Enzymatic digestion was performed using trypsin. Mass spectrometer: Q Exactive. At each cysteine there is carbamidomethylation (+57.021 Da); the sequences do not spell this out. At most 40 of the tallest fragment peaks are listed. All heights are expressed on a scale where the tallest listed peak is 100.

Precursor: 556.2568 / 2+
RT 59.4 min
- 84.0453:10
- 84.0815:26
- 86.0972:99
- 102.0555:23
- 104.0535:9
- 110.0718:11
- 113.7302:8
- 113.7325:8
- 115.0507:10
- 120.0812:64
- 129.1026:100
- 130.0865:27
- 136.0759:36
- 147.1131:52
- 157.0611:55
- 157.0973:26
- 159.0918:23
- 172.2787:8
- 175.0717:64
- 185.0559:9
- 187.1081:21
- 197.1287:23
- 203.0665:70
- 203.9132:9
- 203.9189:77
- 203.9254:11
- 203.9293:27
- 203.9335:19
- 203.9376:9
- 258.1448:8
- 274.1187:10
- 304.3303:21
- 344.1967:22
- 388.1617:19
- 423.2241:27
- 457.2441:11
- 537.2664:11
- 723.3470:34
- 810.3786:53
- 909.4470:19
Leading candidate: SDVSWNFEK
Probability: 99%
Chemical formula: C50H70N12O17
Calculated mass: 1110.4982 Da
Explained intensity: 55%
Cleavages seen: 6 of 8
Measured neutral mass: 1110.499 Da
Residues the ladder does not order: S1-D2, F7-E8
Assigned peaks:
mz,ion
147.1131,y1
423.2241,y3
537.2664,y4
723.3470,y5
810.3786,y6
909.4470,y7
203.0665,b2
129.1026,y1-H2O
130.0865,y1-NH3
258.1448,y2-H2O
185.0559,b2-H2O
175.0717,a2
388.1617,internal-SWN
84.0453,imm. E-H2O
84.0815,imm. K-NH3
102.0555,imm. E
120.0812,imm. F
159.0918,imm. W